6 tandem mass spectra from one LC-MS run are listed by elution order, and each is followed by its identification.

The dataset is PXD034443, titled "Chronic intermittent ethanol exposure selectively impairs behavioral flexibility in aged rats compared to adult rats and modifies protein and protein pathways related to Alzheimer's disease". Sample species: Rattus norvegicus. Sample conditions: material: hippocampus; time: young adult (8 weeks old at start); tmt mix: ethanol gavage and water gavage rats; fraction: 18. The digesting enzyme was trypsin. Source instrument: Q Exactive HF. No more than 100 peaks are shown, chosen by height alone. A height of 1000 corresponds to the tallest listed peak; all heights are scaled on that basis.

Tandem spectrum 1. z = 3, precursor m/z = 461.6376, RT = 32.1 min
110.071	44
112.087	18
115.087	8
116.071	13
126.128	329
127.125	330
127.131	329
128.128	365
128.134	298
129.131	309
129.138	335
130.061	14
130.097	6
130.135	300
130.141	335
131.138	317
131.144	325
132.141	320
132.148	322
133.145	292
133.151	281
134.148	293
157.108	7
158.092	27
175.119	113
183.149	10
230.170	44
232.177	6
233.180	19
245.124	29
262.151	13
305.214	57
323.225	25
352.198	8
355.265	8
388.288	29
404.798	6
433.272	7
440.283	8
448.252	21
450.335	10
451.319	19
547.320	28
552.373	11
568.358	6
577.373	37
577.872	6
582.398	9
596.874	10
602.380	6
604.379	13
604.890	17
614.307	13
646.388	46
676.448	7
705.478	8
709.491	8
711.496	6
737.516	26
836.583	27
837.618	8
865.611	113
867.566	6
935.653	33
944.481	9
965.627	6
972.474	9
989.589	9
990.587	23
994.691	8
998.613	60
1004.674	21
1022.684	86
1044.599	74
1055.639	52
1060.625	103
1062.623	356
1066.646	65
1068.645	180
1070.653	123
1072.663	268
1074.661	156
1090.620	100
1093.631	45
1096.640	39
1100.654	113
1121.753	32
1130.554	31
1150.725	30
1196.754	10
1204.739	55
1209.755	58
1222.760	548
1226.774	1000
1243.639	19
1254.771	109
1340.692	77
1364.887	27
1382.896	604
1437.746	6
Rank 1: (+304.21)-K(+304.21)VVSVSR
Conf.: 90%
What each peak is:
1382.896,precursor
128.128,reporter ion
130.141,reporter ion
129.138,reporter ion
127.125,reporter ion
127.131,reporter ion
126.128,reporter ion
131.144,reporter ion
132.148,reporter ion
132.141,reporter ion
131.138,reporter ion
129.131,reporter ion
130.135,reporter ion
128.134,reporter ion
134.148,reporter ion
133.145,reporter ion
133.151,reporter ion
175.119,y1
1022.684,b4
305.214,intact tag
646.388,y6
935.653,b3
1121.753,b5
245.124,y2-NH3
547.320,y5
158.092,y1-NH3
836.583,b2
737.516,b1
1004.674,b4-H2O
448.252,y4
112.087,immonium R-NH3
604.890,b6²⁺
262.151,y2
552.373,b5-H2O²⁺
994.691,a4
157.108,y1-H2O

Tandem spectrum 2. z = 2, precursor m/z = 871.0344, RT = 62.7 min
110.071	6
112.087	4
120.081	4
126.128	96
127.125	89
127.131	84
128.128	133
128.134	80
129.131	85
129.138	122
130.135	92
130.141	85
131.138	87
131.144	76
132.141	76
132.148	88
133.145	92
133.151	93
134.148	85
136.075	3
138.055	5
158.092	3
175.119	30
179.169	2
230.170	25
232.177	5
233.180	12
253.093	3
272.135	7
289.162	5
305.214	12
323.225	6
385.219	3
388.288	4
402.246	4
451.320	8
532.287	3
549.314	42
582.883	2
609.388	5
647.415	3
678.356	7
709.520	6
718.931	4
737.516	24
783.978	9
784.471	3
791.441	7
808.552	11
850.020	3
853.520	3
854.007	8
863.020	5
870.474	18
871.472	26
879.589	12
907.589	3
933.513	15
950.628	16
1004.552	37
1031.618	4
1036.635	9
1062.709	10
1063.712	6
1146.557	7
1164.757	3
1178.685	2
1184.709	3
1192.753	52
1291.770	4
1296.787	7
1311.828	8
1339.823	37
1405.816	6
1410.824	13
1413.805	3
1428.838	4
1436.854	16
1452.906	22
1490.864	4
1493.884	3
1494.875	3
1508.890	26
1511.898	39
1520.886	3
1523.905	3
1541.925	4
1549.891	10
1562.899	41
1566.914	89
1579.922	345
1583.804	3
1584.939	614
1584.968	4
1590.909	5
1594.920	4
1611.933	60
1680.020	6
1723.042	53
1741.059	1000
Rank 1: (+304.21)-K(+304.21)AAALEFLNR
Conf.: 90%
What each peak is:
1741.059,precursor
128.128,reporter ion
129.138,reporter ion
126.128,reporter ion
133.151,reporter ion
130.135,reporter ion
133.145,reporter ion
127.125,reporter ion
132.148,reporter ion
131.138,reporter ion
134.148,reporter ion
129.131,reporter ion
130.141,reporter ion
127.131,reporter ion
128.134,reporter ion
132.141,reporter ion
131.144,reporter ion
1192.753,b6
549.314,y4
1339.823,b7
1004.552,y9
175.119,y1
737.516,b1
1452.906,b8
950.628,b4
933.513,y8
305.214,intact tag
879.589,b3
808.552,b2
783.978,b9²⁺
1311.828,a7
272.135,y2-NH3
678.356,y5
791.441,y6
709.520,a1
289.162,y2
112.087,immonium R-NH3
402.246,y3
120.081,immonium F
1164.757,a6
532.287,y4-NH3
158.092,y1-NH3
385.219,y3-NH3

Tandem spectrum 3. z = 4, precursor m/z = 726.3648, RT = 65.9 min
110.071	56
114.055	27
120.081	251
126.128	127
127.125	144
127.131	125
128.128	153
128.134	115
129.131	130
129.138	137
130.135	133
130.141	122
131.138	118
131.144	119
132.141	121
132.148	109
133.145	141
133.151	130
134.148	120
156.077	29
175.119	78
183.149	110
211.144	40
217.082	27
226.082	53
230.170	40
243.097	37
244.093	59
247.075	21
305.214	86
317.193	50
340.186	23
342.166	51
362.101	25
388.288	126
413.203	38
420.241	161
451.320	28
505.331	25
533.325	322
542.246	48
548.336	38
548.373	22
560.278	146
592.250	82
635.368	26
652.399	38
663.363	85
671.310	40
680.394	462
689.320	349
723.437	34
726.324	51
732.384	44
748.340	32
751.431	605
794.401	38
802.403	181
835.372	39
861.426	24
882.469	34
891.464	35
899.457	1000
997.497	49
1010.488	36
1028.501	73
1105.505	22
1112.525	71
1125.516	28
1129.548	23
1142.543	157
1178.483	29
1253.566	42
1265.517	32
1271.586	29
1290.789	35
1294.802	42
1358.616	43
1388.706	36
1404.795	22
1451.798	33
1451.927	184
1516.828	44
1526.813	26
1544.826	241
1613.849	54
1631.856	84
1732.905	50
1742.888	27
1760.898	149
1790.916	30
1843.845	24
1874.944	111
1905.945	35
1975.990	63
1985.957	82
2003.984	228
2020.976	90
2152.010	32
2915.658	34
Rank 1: (+304.21)-DIFAMDDK(+304.21)SENEPIENEAAR
Conf.: 99%
What each peak is:
899.457,y8
751.431,b4
680.394,b3
689.320,y6
533.325,b2
120.081,immonium F
1544.826,b8
2003.984,b12
802.403,y7
420.241,b1
1142.543,y10
128.128,reporter ion
1760.898,b10
560.278,y5
127.125,reporter ion
133.145,reporter ion
129.138,reporter ion
130.135,reporter ion
129.131,reporter ion
133.151,reporter ion
126.128,reporter ion
127.131,reporter ion
130.141,reporter ion
132.141,reporter ion
134.148,reporter ion
131.144,reporter ion
131.138,reporter ion
128.134,reporter ion
1874.944,b11
183.149,internal PI-CO
132.148,reporter ion
2020.976,y15
305.214,intact tag
663.363,internal DDK(+304.21)
1631.856,b9
175.119,y1
1028.501,y9
1112.525,b7
1975.990,a12
244.093,internal EN
1613.849,b9-H2O
226.082,internal EN-H2O
317.193,y3
1732.905,a10
997.497,b6
1516.828,a8
1358.616,y12
1253.566,y11-H2O
671.310,y6-H2O
211.144,internal PI
548.336,internal DK(+304.21)
652.399,a3
794.401,internal MDDK(+304.21)
1010.488,y9-H2O
1905.945,y14
723.437,a4
882.469,b5
2152.010,y16
1790.916,y13
1271.586,y11
1125.516,y10-NH3
1742.888,b10-H2O
217.082,internal SE
635.368,internal DK(+304.21)S
1526.813,b8-H2O
505.331,a2
362.101,internal MDD
340.186,internal EPI
247.075,internal MD

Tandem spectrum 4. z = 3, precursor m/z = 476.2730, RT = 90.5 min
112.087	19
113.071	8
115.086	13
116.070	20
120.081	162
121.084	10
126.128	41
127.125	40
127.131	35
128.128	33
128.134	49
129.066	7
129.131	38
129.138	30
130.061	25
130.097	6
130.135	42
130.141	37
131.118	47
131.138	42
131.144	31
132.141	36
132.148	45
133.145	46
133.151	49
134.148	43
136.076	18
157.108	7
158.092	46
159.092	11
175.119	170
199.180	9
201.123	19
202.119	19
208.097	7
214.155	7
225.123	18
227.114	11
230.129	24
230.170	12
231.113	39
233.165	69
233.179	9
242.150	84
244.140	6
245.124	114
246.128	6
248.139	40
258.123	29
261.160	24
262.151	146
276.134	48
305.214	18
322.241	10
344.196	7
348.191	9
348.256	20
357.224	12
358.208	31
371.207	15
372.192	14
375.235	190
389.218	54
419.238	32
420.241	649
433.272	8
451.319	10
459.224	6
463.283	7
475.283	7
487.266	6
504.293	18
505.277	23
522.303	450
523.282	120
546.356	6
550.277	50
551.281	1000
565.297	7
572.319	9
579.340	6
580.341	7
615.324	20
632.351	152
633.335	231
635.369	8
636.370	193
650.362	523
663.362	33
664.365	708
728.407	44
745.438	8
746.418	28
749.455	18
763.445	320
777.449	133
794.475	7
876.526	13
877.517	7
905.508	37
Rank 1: (+304.21)-DMILQFISR
Conf.: 99%
What each peak is:
551.281,b2
664.365,b3
420.241,b1
650.362,y5
522.303,y4
763.445,y6
633.335,y5-NH3
636.370,a3
375.235,y3
175.119,y1
120.081,immonium F
632.351,y5-H2O
262.151,y2
777.449,b4
523.282,a2
245.124,y2-NH3
242.150,internal LQ
233.165,internal FI-CO
389.218,internal LQF
128.134,reporter ion
133.151,reporter ion
276.134,internal QF
158.092,y1-NH3
133.145,reporter ion
132.148,reporter ion
134.148,reporter ion
131.138,reporter ion
130.135,reporter ion
126.128,reporter ion
248.139,internal QF-CO
127.125,reporter ion
129.131,reporter ion
130.141,reporter ion
905.508,b5
132.141,reporter ion
127.131,reporter ion
128.128,reporter ion
131.144,reporter ion
358.208,y3-NH3
129.138,reporter ion
746.418,y6-NH3
261.160,internal FI
505.277,y4-NH3
201.123,internal IS
112.087,immonium R-NH3
749.455,a4
504.293,y8²⁺
305.214,intact tag
876.526,y7
357.224,y3-H2O
121.084,immonium F 13C
348.191,internal FIS
745.438,y6-H2O
877.517,a5
214.155,internal LQ-CO
157.108,y1-H2O
244.140,y2-H2O
246.128,y2-NH3 13C

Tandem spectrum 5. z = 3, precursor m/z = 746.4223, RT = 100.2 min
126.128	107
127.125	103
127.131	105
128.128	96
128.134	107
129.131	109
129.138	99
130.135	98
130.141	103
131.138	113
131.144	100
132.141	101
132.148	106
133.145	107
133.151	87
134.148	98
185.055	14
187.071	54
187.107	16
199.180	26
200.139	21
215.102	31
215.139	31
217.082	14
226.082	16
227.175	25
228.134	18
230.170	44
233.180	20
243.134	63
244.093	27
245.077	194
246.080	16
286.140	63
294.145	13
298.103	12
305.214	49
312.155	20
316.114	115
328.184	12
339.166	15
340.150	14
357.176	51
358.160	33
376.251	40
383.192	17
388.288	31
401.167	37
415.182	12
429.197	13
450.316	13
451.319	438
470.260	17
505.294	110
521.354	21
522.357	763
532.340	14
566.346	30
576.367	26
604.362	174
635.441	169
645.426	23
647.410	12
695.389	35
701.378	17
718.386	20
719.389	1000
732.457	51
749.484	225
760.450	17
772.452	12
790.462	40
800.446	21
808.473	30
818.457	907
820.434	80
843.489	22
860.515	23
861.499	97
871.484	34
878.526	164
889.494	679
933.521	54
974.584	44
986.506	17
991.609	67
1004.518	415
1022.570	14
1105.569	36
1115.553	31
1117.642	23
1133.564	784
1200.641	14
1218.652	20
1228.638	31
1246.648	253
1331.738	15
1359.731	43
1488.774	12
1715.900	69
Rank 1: (+304.21)-AEVDVADELLENLAK(+304.21)
Conf.: 99%
What each peak is:
719.389,b4
818.457,b5
1133.564,b8
522.357,y2
889.494,b6
451.319,y1
1004.518,b7
1246.648,b9
749.484,y4
245.077,internal DE
604.362,b3
635.441,y3
878.526,y5
316.114,internal ADE
131.138,reporter ion
505.294,b2
129.131,reporter ion
126.128,reporter ion
128.134,reporter ion
133.145,reporter ion
132.148,reporter ion
127.131,reporter ion
130.141,reporter ion
127.125,reporter ion
132.141,reporter ion
131.144,reporter ion
129.138,reporter ion
130.135,reporter ion
134.148,reporter ion
861.499,y5-NH3
128.128,reporter ion
133.151,reporter ion
1715.900,b13
991.609,y6
243.134,internal EL
286.140,internal DVA
187.071,internal AD
732.457,y4-NH3
357.176,internal LEN
305.214,intact tag
974.584,y6-NH3
1359.731,b10
790.462,a5
376.251,b1
401.167,internal DVAD
1105.569,a8
871.484,b6-H2O
358.160,internal DEL
1228.638,b9-H2O
1115.553,b8-H2O
215.102,internal VD
215.139,internal EL-CO
244.093,internal EN
199.180,internal LL-CO
576.367,a3
227.175,internal LL
860.515,y5-H2O
200.139,internal NL-CO
800.446,b5-H2O
1218.652,a9
228.134,internal NL
470.260,internal LLEN
701.378,b4-H2O
986.506,b7-H2O
246.080,internal DE 13C
226.082,internal EN-H2O
187.107,internal VD-CO
1331.738,y9-NH3
339.166,internal LEN-H2O
340.150,internal DEL-H2O
217.082,internal DE-CO
429.197,internal ADEL
415.182,internal VADE
298.103,internal ADE-H2O
1488.774,b11

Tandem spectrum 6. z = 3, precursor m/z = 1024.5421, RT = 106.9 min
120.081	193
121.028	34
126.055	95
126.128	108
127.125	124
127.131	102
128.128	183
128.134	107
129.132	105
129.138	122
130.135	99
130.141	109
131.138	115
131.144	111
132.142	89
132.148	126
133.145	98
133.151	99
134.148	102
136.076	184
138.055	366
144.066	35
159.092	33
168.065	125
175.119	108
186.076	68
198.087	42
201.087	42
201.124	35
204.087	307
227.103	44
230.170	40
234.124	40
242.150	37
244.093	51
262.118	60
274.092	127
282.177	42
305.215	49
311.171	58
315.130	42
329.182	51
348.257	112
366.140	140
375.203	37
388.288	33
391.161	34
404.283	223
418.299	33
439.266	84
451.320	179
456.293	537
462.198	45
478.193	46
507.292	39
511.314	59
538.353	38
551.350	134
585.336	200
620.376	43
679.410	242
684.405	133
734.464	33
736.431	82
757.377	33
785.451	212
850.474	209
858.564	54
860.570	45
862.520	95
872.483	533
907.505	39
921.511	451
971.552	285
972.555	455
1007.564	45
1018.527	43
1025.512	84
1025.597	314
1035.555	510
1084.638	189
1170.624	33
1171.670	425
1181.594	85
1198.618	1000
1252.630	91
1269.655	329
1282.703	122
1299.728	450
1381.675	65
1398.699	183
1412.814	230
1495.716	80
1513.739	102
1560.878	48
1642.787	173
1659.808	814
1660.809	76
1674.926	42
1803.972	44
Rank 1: (+304.21)-VFQGNANYAENFIQSIVSTVEPALR
Conf.: 99%
What each peak is:
1198.618,b8
1659.808,b12
456.293,y4
872.483,y8
1035.555,b7
921.511,b6
1299.728,y12
1171.670,y11
1269.655,b9
971.552,y9
679.410,b3
1412.814,y13
404.283,b1
785.451,y7
850.474,b5
585.336,y5
120.081,immonium F
1084.638,y10
136.076,immonium Y
128.128,reporter ion
1398.699,b10
1642.787,b12-NH3
551.350,b2
684.405,y6
132.148,reporter ion
127.125,reporter ion
129.138,reporter ion
1282.703,y12-NH3
131.138,reporter ion
131.144,reporter ion
130.141,reporter ion
126.128,reporter ion
175.119,y1
128.134,reporter ion
129.132,reporter ion
127.131,reporter ion
134.148,reporter ion
130.135,reporter ion
133.151,reporter ion
133.145,reporter ion
1252.630,b9-NH3
132.142,reporter ion
1181.594,b8-NH3
439.266,y4-NH3
736.431,b4
1495.716,b11-NH3
1660.809,b12 13C
1381.675,b10-NH3
262.118,internal NF
311.171,internal IQS-H2O
329.182,internal IQS
244.093,internal EN
305.215,intact tag
478.193,internal NYAE
1007.564,a7
462.198,internal AENF
227.103,internal EP
315.130,internal AEN
201.087,internal AE
234.124,internal NF-CO
375.203,internal NFI
242.150,internal IQ
201.124,internal SI
391.161,internal ENF
1170.624,a8